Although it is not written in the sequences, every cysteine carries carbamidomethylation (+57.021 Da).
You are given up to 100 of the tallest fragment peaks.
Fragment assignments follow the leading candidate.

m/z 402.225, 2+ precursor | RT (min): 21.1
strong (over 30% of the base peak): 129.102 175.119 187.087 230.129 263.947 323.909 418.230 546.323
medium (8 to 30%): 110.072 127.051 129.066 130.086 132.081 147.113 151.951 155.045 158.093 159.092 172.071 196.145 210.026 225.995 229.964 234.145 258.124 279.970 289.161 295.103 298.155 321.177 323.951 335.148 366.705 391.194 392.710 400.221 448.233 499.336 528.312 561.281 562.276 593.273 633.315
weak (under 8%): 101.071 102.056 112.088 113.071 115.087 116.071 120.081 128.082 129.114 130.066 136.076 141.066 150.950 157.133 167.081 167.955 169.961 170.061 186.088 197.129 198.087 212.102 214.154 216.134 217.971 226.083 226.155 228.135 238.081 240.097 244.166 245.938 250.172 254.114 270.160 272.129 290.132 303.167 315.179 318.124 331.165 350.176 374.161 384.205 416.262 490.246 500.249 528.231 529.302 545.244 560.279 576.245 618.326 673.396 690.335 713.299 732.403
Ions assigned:
147.113: y1 +K
234.145: y2 +S
321.177: y3 +S
418.230: y4 +P
546.323: y5 +K
732.403: y6 +W
366.705: y6(2+)
258.124: b2 +AW
129.102: y1-H2O
130.086: y1-NH3
216.134: y2-H2O
303.167: y3-H2O
400.221: y4-H2O
528.312: y5-H2O
529.302: y5-NH3
230.129: a2
159.092: immonium W
Proposed sequence: AWKPSSK
P(correct): 0.99
Chemical formula: C37H58N10O10
Monoisotopic mass: 802.4337 Da
Explained intensity: 35%
Bonds covered: 6 of 6
From protein: Eukaryotic translation initiation factor 4 gamma 1 (EIF4G1, Q04637)
Position in protein: 733-739
Measured neutral mass: 802.435 Da

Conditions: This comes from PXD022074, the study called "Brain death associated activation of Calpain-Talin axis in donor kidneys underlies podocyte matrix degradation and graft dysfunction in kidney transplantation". The sample analysed here came from Homo sapiens. Sample details: run type: fraction series; material: kidney cortex biopsy, pooled; fraction: gel slice 06. The sample was digested using trypsin. Instrument for these spectra: Q Exactive HF.